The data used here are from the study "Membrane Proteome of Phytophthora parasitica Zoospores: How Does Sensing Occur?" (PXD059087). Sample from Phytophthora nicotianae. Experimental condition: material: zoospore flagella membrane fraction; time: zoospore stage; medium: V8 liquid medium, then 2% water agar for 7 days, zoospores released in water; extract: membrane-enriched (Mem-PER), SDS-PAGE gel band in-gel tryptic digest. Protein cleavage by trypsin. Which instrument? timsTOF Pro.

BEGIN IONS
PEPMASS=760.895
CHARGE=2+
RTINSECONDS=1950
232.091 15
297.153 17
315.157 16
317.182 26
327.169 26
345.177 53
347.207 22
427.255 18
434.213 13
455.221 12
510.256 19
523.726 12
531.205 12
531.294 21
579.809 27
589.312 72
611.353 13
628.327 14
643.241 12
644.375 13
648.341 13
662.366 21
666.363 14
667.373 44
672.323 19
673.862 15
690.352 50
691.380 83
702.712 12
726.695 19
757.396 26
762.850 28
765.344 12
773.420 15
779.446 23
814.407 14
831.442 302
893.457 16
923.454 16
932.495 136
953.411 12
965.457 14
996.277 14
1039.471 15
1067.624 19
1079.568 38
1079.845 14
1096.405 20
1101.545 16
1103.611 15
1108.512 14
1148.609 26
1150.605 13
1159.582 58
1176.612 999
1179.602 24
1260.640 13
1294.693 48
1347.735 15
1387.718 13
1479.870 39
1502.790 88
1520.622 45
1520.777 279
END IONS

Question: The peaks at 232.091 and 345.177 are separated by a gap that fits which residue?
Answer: Gap of 113.086 observed, consistent with residue mass 113.084 for leucine or isoleucine (L/I).

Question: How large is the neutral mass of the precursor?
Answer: It comes to 1519.775 Da, via (m/z − 1.00728) × 2.

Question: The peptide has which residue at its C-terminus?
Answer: K, lysine.

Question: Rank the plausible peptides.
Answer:
#1 SSGLPFTPSNLC(cam)IK	0.99

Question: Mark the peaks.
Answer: 232.091 = b3, 317.182 = a4, 327.169 = b4-H2O, 345.177 = b4, 579.809 = y10-H2O++, 672.323 = b7-H2O, 673.862 = y12++, 690.352 = b7, 814.407 = y7-NH3, 831.442 = y7, 932.495 = y8, 1079.568 = y9, 1101.545 = b11, 1159.582 = y10-NH3, 1176.612 = y10, 1520.777 = precursor

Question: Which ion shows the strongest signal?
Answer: m/z 1176.612 is labelled y10, which refers to the last 10 residues (PFTPSNLCIK), charge 1+.